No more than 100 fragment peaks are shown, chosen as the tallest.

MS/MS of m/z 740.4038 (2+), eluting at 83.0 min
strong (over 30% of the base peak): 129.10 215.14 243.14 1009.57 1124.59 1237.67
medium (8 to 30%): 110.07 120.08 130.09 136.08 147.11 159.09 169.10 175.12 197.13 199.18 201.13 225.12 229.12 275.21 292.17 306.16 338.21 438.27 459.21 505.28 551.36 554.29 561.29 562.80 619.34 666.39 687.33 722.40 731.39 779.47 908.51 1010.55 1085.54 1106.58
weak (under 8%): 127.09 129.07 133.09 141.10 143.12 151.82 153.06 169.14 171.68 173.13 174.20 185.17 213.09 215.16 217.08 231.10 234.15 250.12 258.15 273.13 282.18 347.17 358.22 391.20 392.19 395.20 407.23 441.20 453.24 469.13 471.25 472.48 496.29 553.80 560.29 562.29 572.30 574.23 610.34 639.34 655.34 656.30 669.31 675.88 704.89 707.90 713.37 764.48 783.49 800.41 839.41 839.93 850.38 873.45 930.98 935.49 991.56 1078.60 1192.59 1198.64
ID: ELLDTELDLYKK [99%]
Precursor error: +4.2 ppm; Explained intensity: 65%; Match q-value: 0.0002; Measured neutral mass: 1478.793 Da
Ions assigned: a2 215.14, y9 1124.59, b2 243.14, y10 1237.67, y8 1009.57, y1-H2O 129.10, y6 779.47, y7 908.51, y1 147.11, imm. Y 136.08, y5 666.39, y2 275.21, parent-H2O++ 731.39, y3 438.27, b2-H2O 225.12, LD internal 229.12, y9-H2O 1106.58, y10++ 619.34, y4 551.36, b5-H2O 554.29, y1-NH3 130.09, LD-CO internal 201.13, y8++ 505.28, YK internal 292.17, LDTE internal 459.21, b3-H2O 338.21, y9++ 562.80, y10-H2O++ 610.34, TE internal 231.10, y9-H2O++ 553.80, b4-H2O 453.24, y8-H2O 991.56, y11++ 675.88, b5 572.30, TE-H2O internal 213.09, y8-H2O++ 496.29, DT internal 217.08, b4 471.25

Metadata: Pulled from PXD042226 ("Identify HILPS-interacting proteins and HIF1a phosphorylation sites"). Sample species: Homo sapiens. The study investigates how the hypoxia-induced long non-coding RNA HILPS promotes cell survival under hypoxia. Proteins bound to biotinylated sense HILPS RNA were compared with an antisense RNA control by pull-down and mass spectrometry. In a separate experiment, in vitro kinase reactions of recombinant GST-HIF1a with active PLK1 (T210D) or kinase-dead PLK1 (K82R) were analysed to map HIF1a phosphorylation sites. Recorded for this sample: material: RNA pull-down eluate; treatment: bait: biotinylated sense HILPS RNA. Proteins were digested with trypsin. Data were collected with HCD fragmentation on Q Exactive.